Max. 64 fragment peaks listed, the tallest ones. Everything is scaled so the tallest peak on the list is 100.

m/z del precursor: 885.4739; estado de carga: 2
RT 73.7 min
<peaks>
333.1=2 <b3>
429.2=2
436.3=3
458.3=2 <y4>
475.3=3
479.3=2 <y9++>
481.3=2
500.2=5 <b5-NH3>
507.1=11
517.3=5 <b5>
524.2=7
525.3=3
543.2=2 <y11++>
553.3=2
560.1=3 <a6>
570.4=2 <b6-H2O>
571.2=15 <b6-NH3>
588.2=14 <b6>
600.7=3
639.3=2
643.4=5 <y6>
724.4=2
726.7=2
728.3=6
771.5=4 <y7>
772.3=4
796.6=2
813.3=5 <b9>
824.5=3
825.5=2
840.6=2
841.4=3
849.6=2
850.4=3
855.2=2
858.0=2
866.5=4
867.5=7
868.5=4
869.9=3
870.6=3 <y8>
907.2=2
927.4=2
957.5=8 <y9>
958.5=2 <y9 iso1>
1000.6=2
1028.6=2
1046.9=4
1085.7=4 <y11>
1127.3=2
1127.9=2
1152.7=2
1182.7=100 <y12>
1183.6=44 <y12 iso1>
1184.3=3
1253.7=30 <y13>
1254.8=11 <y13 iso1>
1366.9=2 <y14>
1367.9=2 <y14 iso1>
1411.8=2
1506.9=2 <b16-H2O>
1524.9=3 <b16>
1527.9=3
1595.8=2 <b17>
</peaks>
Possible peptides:
1. ANM[+15.9949]ALAPGASVQGQLVAR - 0.99
Precursor error: +4.4 ppm | Share of listed intensity explained: 71% | Cleavages seen: 12 of 17

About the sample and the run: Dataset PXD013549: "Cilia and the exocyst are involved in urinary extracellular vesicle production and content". Species: Canis lupus familiaris. Sample details: strain: MDCK; material: extracellular vesicles from conditioned medium; medium: MEM with 5% exosome-depleted FBS; extract: ultracentrifugation pellet, tryptic digest. The proteins had been digested by trypsin. Mass spectrometer used: LTQ Orbitrap Elite. Fragment m/z values are accurate only to about 0.5.